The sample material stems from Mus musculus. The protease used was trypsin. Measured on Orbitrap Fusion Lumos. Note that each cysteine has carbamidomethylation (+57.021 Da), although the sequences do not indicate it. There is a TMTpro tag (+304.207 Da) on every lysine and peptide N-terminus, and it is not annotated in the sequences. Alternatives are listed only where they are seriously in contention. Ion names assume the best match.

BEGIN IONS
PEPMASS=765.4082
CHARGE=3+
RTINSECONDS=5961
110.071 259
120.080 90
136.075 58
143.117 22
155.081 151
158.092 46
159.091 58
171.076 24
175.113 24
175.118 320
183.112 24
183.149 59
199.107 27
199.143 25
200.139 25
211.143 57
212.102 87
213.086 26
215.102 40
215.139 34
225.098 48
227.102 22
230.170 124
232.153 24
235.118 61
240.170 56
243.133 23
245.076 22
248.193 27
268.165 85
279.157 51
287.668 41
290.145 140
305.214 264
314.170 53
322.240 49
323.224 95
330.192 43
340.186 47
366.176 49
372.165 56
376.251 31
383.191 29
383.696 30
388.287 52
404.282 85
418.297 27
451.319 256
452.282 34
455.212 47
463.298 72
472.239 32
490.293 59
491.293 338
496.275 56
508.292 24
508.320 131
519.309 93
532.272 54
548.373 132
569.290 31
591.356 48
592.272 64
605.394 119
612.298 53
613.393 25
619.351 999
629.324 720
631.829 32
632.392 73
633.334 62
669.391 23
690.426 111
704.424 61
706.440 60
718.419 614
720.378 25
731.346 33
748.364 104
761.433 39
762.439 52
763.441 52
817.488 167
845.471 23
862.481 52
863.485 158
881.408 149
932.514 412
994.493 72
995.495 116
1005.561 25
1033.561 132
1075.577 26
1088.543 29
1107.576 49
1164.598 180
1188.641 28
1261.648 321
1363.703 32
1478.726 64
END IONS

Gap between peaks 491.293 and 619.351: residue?
The distance between the peaks is 128.058, which fits the residue mass of glutamine (Q), 128.059.

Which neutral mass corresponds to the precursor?
2293.203 Da, which is the difference m/z − 1.00728 multiplied by 3.

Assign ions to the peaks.
619.351 → b2
629.324 → y5
718.419 → b3
932.514 → b5
491.293 → b1
1261.648 → y11
175.118 → y1
305.214 → tag ion
110.071 → H immonium
1164.598 → y10
817.488 → b4
155.081 → int PG
881.408 → y7
290.145 → y2
1033.561 → b6
690.426 → a3
268.165 → int PGI
994.493 → y8
463.298 → a1
633.334 → int PGILDH
235.118 → int HP
183.149 → int PL-28
159.091 → W immonium
211.143 → int PL
496.275 → int PGILD
532.272 → y4
314.170 → int VVD
612.298 → y5-17
1107.576 → y9
366.176 → int LDH
591.356 → a2
455.212 → int PLED
340.186 → int PLE
158.092 → y1-17
215.102 → int VD
215.139 → int LE-28
383.696 → y6^2+
199.107 → int TP
199.143 → int VV
1005.561 → a6
243.133 → int LE
245.076 → int ED

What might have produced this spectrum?
WQVVDTPGILDHPLEDR
ID confidence: 99%
Close rivals: n/a
Apparently also in the isolation window: VDIETPNLEGTLTGPK/3 at m/z 764.77, with y1 451.319, b2 519.309, y2 548.373, y3 605.394, b3 632.392, y4 706.440, b4 761.433, b5 862.481